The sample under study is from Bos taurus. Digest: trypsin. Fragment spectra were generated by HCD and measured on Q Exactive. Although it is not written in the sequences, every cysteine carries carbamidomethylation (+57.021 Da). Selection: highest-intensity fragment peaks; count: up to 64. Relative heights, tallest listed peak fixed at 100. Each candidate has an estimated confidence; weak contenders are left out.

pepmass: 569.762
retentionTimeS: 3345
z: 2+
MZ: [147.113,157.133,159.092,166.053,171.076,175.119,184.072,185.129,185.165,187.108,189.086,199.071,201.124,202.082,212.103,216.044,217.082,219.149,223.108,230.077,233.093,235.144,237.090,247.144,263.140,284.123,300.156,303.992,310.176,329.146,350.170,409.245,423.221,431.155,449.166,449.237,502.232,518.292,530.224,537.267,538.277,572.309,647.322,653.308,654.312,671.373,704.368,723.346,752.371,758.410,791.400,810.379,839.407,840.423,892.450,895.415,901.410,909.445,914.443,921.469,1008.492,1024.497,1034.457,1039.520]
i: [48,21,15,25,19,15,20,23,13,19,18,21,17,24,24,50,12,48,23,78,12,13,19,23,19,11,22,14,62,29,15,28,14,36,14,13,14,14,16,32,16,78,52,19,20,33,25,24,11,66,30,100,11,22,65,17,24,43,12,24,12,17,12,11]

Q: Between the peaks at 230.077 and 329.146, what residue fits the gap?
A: The residue matching the gap of 99.069 is valine (V), residue mass 99.068.

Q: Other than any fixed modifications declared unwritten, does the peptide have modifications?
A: Negative.

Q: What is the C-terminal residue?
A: Lysine, K.

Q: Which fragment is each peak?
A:
147.113 → y1 +K
423.221 → y3 +FE
537.267 → y4 +N
723.346 → y5 +W
810.379 → y6 +S
909.445 → y7 +V
230.077 → b2 +ND
329.146 → b3 +V
202.082 → a2
159.092 → immonium W

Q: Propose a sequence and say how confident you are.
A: NDVSWNFEK
Assignment confidence: 99%
Looks chimeric with: ESYSVYVYK (2+), giving b2 217.082, y2 310.176, y3 409.245, y4 572.309, y5 671.373, y6 758.410, y7 921.469